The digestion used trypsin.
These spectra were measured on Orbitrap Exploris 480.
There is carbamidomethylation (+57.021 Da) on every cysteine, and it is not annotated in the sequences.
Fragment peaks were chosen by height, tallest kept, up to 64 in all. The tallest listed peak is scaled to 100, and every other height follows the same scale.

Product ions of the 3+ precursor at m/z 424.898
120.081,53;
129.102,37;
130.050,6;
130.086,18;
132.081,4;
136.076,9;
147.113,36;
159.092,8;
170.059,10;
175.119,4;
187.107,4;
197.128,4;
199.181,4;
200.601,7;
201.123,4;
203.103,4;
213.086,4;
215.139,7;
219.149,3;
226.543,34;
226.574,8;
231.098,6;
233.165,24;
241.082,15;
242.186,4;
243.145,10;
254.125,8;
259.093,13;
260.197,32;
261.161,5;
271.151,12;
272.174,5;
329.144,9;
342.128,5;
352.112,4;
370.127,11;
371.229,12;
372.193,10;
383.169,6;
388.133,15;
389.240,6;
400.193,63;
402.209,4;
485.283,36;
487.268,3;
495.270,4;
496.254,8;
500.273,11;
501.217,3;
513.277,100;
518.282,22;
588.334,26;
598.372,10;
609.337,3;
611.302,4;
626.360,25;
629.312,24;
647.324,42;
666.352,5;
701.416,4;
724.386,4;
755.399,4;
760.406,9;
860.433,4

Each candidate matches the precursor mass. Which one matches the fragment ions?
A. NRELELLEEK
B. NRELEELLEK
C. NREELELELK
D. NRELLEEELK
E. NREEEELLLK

It is D, NRELLEEELK.

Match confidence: almost certain
Annotated peaks: 513.277 is b4; 400.193 is b3; 647.324 is y5; 129.102 is y1-H2O; 485.283 is a4; 147.113 is y1; 260.197 is y2; 626.360 is b5; 629.312 is y5-H2O; 518.282 is y4; 130.086 is y1-NH3; 388.133 is int(EEE); 241.082 is int(EE-H2O); 259.093 is int(EE); 371.229 is y3-H2O; 271.151 is b2; 500.273 is y4-H2O; 370.127 is int(EEE-H2O); 760.406 is y6; 254.125 is b2-NH3; 496.254 is b4-NH3; 200.601 is b3^2; 389.240 is y3; 383.169 is b3-NH3; 231.098 is int(EE-CO); 242.186 is y2-H2O; 755.399 is b6; 495.270 is b4-H2O; 501.217 is int(LEEE); 609.337 is b5-NH3